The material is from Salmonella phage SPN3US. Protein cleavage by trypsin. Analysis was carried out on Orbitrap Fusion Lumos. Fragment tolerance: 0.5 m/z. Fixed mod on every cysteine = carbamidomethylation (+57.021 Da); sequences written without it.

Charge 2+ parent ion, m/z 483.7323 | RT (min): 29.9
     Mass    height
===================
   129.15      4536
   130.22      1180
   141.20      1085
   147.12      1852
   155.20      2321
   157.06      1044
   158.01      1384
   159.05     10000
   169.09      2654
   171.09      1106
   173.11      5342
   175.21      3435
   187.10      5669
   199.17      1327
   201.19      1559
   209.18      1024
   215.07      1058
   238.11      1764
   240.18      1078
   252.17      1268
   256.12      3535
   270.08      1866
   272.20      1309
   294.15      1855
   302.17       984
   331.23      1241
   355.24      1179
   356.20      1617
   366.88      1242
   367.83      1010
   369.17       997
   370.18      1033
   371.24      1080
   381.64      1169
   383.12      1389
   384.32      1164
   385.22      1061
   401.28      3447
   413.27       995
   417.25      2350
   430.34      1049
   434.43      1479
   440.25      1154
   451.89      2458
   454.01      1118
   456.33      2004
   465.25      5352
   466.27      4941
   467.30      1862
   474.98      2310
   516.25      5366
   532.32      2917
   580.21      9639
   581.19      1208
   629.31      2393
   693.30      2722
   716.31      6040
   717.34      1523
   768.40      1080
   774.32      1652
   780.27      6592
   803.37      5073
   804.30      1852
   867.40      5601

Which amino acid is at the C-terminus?
K, lysine.

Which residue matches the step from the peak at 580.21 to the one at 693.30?
Subtraction gives 113.09, which matches the residue mass of leucine or isoleucine (L/I) (113.08).

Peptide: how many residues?
The peptide is 9 residues long.

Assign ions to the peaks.
147.12 [y1], 294.15 [y2], 465.25 [y4], 580.21 [y5], 693.30 [y6], 780.27 [y7], 867.40 [y8], 434.43 [y8²⁺], 187.10 [b2], 129.15 [y1-H2O], 169.09 [b2-H2O], 256.12 [b3-H2O], 369.17 [b4-H2O], 159.05 [a2], 474.98 [prec-H2O²⁺], 581.19 [y5 iso1]

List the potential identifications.
VSSIDGNM[Oxidation]K 99%

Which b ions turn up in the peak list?
b2.

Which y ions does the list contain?
y1, y2, y4, y5, y6, y7 and y8.

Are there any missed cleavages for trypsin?
No missed cleavages.